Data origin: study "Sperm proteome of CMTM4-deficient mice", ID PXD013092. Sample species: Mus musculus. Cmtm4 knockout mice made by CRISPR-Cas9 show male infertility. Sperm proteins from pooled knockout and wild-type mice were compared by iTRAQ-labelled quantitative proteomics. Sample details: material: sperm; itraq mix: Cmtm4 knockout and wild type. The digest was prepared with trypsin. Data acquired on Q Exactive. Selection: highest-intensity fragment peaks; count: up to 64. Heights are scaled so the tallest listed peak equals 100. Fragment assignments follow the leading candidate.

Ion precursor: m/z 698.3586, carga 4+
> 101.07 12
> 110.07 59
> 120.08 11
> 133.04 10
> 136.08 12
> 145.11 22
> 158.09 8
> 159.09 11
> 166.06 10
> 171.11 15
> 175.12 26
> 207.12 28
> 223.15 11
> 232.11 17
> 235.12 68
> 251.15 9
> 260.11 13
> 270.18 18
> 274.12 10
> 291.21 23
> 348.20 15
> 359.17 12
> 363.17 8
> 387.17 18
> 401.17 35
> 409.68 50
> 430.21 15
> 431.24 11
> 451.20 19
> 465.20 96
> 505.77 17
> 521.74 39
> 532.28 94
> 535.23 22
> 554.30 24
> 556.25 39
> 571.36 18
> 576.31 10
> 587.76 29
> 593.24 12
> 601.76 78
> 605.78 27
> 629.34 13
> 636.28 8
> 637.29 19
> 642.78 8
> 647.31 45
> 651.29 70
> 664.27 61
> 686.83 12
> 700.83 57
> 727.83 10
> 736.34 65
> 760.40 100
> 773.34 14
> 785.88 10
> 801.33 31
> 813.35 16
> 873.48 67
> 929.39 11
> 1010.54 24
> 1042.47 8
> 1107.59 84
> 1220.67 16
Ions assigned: 175.12 = y1 | 431.24 = y5 | 532.28 = y6 | 647.31 = y7 | 760.40 = y8 | 873.48 = y9 | 1010.54 = y10 | 505.77 = y10++ | 1107.59 = y11 | 554.30 = y11++ | 1220.67 = y12 | 535.23 = b3 | 664.27 = b4 | 801.33 = b5 | 401.17 = b5++ | 929.39 = b6 | 465.20 = b6++ | 1042.47 = b7 | 521.74 = b7++ | 601.76 = b8++ | 651.29 = b9++ | 700.83 = b10++ | 736.34 = b11++ | 785.88 = b12++ | 158.09 = y1-NH3 | 593.24 = b8-NH3++ | 642.78 = b9-NH3++ | 727.83 = b11-NH3++ | 636.28 = a4 | 773.34 = a5 | 171.11 = int VA | 207.12 = int PH-CO | 223.15 = int HI-CO | 232.11 = int C[Carbamidomethyl]V-CO | 235.12 = int PH | 251.15 = int HI | 260.11 = int C[Carbamidomethyl]V | 270.18 = int VVA | 274.12 = int LC[Carbamidomethyl] | 348.20 = int LPH | 359.17 = int C[Carbamidomethyl]VV | 430.21 = int C[Carbamidomethyl]VVA | 576.31 = int PHILD | 101.07 = Q immonium | 110.07 = H immonium | 133.04 = C(cam) immonium | 145.11 = cleaved tag
Possible sequences:
1. [iTRAQ4plex]-TC[Carbamidomethyl]EEHQLC[Carbamidomethyl]VVAVLPHILDTGAAGR (99%)
PTMs: an iTRAQ 4-plex tag on the N-terminus, carbamidomethylation on C2 and carbamidomethylation on C8 | Molecular formula: C116[13C]3H196N35[15N]O37S2 | Precursor error: -0.8 ppm | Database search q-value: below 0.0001 | Protein: Protein disulfide-isomerase A6 (Pdia6, Q922R8) | Protein positions: 290-313 | Species: Mus musculus | Stretches of unproven order: T1-E3, G20-G23